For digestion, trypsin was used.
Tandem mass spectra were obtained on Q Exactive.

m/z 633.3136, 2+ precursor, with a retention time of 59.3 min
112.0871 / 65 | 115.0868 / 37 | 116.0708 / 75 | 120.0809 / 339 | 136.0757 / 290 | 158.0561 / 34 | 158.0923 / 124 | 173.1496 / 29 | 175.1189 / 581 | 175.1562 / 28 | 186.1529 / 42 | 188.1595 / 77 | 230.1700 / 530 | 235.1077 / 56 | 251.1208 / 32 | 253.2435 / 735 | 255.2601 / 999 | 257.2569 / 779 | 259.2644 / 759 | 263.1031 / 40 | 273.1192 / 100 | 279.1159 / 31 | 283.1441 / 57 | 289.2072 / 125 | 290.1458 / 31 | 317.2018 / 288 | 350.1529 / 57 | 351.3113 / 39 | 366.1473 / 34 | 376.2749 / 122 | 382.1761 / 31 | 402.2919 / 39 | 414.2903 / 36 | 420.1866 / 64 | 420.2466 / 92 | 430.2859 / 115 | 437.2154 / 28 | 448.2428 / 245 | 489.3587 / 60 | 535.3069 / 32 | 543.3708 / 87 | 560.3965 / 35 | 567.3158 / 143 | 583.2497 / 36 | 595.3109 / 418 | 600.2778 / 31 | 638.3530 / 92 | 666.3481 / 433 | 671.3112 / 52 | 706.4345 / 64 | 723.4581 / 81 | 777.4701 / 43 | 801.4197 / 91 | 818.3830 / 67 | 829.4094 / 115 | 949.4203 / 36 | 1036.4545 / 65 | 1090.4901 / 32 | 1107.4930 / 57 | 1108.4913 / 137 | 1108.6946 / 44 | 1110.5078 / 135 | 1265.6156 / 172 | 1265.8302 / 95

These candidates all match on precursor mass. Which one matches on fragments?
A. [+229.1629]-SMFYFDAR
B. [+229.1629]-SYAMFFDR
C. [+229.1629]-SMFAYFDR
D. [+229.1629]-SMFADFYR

Answer: C
b and y ions matched: 7 for A, 6 for B, 12 for C and 9 for D.

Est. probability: 99%
Matched peaks: immonium R-NH3 at 112.0871; immonium F at 120.0809; immonium Y at 136.0757; y(1)-NH3+ at 158.0923; y(1)+ at 175.1189; tag ion at 230.1700; y(2)-NH3+ at 273.1192; a(1)+ at 289.2072; y(2)+ at 290.1458; b(1)+ at 317.2018; internal MFA at 350.1529; internal FAY at 382.1761; y(3)-NH3+ at 420.1866; a(2)+ at 420.2466; y(3)+ at 437.2154; b(2)+ at 448.2428; a(3)+ at 567.3158; y(4)-NH3+ at 583.2497; b(3)+ at 595.3109; y(4)+ at 600.2778; a(4)+ at 638.3530; b(4)+ at 666.3481; y(5)+ at 671.3112; a(5)+ at 801.4197; y(6)+ at 818.3830; b(5)+ at 829.4094; y(7)+ at 949.4203; precursor+ at 1265.6156